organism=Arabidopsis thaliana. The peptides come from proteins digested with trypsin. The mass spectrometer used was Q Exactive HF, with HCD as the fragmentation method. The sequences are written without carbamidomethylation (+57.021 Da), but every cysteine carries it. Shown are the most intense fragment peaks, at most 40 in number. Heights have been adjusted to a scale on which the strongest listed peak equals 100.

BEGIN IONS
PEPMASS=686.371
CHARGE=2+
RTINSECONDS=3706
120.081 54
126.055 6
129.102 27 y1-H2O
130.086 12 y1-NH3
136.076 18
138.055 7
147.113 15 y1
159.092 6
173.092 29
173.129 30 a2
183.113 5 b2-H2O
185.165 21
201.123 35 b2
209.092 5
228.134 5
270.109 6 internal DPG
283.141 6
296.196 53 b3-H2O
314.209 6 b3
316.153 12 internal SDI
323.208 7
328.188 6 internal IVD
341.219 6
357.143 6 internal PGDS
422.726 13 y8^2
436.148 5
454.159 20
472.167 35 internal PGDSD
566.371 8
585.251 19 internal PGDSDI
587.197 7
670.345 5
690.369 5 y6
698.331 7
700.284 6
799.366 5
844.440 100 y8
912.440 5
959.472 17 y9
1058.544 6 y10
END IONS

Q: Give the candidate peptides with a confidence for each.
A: LSIVDPGDSDIIK
ID confidence: 99%

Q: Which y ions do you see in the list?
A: y1, y6, y8, y9 and y10.